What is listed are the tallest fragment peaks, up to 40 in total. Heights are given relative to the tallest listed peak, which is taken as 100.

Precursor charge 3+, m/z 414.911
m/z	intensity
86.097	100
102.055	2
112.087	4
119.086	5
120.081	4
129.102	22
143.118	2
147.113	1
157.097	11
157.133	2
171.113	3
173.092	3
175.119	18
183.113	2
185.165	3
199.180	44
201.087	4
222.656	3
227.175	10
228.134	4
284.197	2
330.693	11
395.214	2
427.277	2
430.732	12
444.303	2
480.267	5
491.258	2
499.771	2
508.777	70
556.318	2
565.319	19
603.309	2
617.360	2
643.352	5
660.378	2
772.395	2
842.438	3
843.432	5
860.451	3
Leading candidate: LLGVAESEIRR
Probability: 99%
Calculated mass: 1241.7092 Da | Intensity explained: 94% | Backbone bonds with an ion: 8 of 10 | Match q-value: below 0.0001 | Taxon: Aliivibrio salmonicida | Stretches of unproven order: S7-E8, I9-R10
Fragment ions: 175.12 y1; 444.30 y3; 222.66 y3^2; 660.38 y5; 330.69 y5^2; 395.21 y6^2; 860.45 y7; 430.73 y7^2; 480.27 y8^2; 508.78 y9^2; 565.32 y10^2; 227.18 b2; 284.20 b3; 427.28 y3-17; 556.32 y4-17; 643.35 y5-17; 772.40 y6-17; 843.43 y7-17; 499.77 y9-18^2; 199.18 a2; 129.10 internal GV-28; 143.12 internal LG-28; 157.10 internal GV; 171.11 internal LG; 173.09 internal AE-28; 201.09 internal AE; 228.13 internal GVA; 86.10 imm(L/I); 102.06 imm(E); 112.09 imm(R-17)

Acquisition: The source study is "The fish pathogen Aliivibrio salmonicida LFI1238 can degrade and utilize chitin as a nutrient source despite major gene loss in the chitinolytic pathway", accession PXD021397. The biological material was derived from Aliivibrio salmonicida LFI1238. Recorded for this sample: strain: LFI1238; medium: minimal medium with 1% beta-chitin as sole carbon source; time: mid-exponential phase. enzyme=trypsin. The mass spectrometer used was Q Exactive, with HCD as the fragmentation method.